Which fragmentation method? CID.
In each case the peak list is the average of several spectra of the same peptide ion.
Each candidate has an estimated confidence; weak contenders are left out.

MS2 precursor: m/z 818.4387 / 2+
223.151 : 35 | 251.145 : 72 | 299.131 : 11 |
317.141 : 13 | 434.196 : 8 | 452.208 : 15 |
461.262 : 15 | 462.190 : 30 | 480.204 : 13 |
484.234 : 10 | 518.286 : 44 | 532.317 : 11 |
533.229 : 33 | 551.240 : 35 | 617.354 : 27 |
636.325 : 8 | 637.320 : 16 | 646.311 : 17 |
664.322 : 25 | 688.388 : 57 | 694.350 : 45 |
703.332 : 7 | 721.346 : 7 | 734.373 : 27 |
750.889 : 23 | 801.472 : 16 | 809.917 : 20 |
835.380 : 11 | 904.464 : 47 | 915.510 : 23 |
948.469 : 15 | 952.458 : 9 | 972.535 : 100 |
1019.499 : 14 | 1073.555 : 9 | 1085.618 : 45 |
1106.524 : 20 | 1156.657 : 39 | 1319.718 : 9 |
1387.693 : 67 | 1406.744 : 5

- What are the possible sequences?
  - SAASYALGNIAVGNLSK, very strong, 99%

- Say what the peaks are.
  {"b4-H2O": 299.131, "b4": 317.141, "a5": 452.208, "y4": 461.262, "b5-H2O": 462.190, "b5": 480.204, "y5": 518.286, "b6-H2O": 533.229, "b6": 551.240, "y6": 617.354, "a7": 636.325, "b7-H2O": 646.311, "b7": 664.322, "y7": 688.388, "b8-H2O": 703.332, "b8": 721.346, "y8": 801.472, "p-NH3++": 809.917, "b9": 835.380, "y9": 915.510, "b10": 948.469, "y10": 972.535, "b11": 1019.499, "y11": 1085.618, "y12": 1156.657, "y13": 1319.718, "y14": 1406.744}

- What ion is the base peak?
  mz=972.535; ion=y10; description=the last 10 residues (GNIAVGNLSK), charge 1+